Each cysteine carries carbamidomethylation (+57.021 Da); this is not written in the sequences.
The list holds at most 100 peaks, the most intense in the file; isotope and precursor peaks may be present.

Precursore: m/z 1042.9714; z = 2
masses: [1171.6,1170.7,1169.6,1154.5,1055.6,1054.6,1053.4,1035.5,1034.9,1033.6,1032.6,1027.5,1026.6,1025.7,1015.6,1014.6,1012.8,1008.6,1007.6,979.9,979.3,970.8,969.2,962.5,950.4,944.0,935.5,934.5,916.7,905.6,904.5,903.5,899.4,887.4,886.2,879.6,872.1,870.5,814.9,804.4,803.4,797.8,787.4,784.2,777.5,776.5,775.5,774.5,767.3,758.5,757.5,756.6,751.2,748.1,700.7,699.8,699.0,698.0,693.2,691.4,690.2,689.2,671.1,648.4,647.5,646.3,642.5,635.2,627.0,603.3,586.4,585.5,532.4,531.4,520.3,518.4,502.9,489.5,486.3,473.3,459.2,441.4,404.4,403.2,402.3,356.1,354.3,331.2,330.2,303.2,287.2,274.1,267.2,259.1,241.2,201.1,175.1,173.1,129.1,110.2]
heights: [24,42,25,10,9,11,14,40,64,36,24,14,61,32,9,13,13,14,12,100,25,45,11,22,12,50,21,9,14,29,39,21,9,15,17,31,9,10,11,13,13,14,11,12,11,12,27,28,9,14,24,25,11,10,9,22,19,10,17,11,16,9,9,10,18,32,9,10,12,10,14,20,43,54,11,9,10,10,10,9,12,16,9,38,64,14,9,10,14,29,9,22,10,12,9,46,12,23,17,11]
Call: AEEEDDNLHEEKDEVRK, 0.99
Modifications: none
Elemental formula: C84H133N25O37
Calculated monoisotopic mass: 2083.9294 Da
Matched intensity: 29%
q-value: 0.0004
Precursor neutral mass: 2083.928 Da
Labelled peaks:
| m/z | ion |
|---|---|
| 402.3 | y3+ |
| 531.4 | y4+ |
| 201.1 | b2+ |
| 1035.5 | b9-H2O+ |
| 1033.6 | prec-H2O++ |
| 646.3 | y5+ |
| 303.2 | y2+ |
| 774.5 | y6+ |
| 1169.6 | y9+ |
| 1032.6 | y8+ |
| 173.1 | a2+ |
| 903.5 | y7+ |
| 585.5 | y9++ |
| 699.0 | y11++ |
| 129.1 | y1-H2O+ |
| 330.2 | b3+ |
| 1053.4 | b9+ |
| 803.4 | b7+ |
| 1007.6 | y16++ |
| 459.2 | b4+ |
| 1054.6 | b9+ M+1 |
| 110.2 | H immonium |
| 689.2 | b6+ |
| 899.4 | b8-NH3+ |

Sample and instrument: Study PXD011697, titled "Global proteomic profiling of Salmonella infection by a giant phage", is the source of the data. Species of origin: Salmonella phage SPN3US. Conditions of this sample: material: cells; medium: M9CA medium with glucose. The digestion used trypsin. Instrument: Orbitrap Fusion Lumos. Fragments were measured at unit resolution, so match them within 0.5 m/z.